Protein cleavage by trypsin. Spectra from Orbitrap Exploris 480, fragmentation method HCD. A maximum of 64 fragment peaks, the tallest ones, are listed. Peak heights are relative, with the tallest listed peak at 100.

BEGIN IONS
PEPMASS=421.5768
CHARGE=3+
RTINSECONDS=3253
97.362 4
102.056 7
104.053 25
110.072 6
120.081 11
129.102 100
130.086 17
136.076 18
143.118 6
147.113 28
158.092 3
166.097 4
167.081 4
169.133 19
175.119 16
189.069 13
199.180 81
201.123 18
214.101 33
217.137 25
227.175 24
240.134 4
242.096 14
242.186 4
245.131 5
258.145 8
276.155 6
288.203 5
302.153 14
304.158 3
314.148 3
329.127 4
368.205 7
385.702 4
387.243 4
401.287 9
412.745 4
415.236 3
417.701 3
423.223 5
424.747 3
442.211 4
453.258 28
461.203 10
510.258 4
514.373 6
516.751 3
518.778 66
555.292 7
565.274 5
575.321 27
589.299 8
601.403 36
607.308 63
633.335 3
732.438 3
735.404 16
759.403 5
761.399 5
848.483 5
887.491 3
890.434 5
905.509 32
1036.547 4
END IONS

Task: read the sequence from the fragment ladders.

For precursor m/z 421.5768 and charge 3+: neutral mass 1261.709 Da.

y ions in order from the C-terminus, measured from water plus a proton (19.018):
y1 147.113: +128.095 = K
y2 276.155: +129.042 = E
y3 423.223: +147.068 = F
y4 510.258: +87.035 = S
y5 607.308: +97.050 = P
y6 735.404: +128.096 = K
y7 848.483: +113.079 = L/I
y8 905.509: +57.026 = G
y9 1036.547: +131.038 = M
Subtracting the last y ion from MH+: 226.17 = possibly L/I + L/I

b ions read from the N-terminal end; the starting point is a proton (1.007):
b2 227.175: +226.168 = possibly L/I + L/I
b4 415.236: +188.061 = a gap, perhaps G + M, or S + T

Result: (226.168 Da)MGLKPSFEK, incomplete where a mass is shown. L stands for leucine or isoleucine, which have the same mass.

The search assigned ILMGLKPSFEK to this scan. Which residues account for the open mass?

226.168 Da is IL, whose residues add up to 226.168.
Calculated mass 1261.710 Da; observed 1261.709 Da.

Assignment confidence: 0.99
Fragment annotation: 147.11 is y1; 276.16 is y2; 423.22 is y3; 510.26 is y4; 607.31 is y5; 304.16 is y5++; 735.40 is y6; 368.21 is y6++; 848.48 is y7; 424.75 is y7++; 905.51 is y8; 453.26 is y8++; 1036.55 is y9; 518.78 is y9++; 575.32 is y10++; 227.18 is b2; 415.24 is b4; 129.10 is y1-H2O; 130.09 is y1-NH3; 258.15 is y2-H2O; 589.30 is y5-H2O; 887.49 is y8-H2O; 199.18 is a2; 387.24 is a4; 189.07 is int MG; 217.14 is int LM-CO; 242.19 is int LK; 245.13 is int LM; 302.15 is int LMG; 461.20 is int PSFE; 102.06 is immonium E; 104.05 is immonium M; 120.08 is immonium F